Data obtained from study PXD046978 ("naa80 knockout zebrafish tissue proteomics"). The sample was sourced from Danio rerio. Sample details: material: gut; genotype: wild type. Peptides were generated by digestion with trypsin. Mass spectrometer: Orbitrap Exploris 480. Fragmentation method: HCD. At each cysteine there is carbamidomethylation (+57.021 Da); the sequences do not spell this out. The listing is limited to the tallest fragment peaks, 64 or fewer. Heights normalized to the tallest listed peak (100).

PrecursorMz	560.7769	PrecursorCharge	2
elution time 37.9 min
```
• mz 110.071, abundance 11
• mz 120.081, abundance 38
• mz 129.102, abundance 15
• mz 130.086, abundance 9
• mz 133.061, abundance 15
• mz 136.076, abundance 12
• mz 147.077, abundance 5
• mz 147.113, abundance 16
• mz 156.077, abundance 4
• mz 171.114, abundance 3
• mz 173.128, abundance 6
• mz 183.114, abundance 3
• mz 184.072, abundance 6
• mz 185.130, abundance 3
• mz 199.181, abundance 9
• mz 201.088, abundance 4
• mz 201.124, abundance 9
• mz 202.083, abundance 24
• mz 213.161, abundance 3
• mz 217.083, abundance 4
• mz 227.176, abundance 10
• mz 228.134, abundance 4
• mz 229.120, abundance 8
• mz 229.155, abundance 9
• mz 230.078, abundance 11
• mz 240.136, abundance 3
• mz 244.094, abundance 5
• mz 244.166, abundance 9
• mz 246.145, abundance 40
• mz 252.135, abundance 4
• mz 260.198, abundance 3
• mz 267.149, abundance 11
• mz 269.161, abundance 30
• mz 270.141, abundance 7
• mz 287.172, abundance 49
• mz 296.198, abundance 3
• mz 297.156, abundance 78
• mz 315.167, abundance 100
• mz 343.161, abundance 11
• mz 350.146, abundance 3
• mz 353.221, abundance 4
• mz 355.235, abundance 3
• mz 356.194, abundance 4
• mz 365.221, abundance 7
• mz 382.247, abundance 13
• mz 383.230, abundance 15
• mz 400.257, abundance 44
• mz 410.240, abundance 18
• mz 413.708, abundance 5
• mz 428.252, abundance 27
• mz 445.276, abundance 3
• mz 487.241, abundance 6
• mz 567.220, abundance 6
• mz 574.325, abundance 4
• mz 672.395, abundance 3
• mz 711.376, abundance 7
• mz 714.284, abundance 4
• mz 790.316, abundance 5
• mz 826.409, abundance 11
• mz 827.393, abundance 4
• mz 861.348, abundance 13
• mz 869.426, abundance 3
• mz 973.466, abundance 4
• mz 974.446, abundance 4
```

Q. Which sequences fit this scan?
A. {"FFDHENALK": "99%"}

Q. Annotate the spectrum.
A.
ion	m/z
immonium H	110.071
immonium F	120.081
y1-H2O	129.102
y1-NH3	130.086
y1	147.113
y2	260.198
a2	267.149
y6^2+	356.194
y7^2+	413.708
y4-NH3	428.252
y4	445.276
y8^2+	487.241
y5	574.325
y6	711.376
b6	790.316
y7	826.409
b7	861.348
y8	973.466
b8	974.446

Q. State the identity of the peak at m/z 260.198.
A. m/z 260.198 = y2; the last 2 residues (LK), charge 1+.

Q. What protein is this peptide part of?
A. Paraoxonase (pon3.1, E7FFZ8), residues 146 to 154.

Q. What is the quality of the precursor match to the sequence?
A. Taking 560.7747 as the calculated m/z, the error equals +3.9 ppm.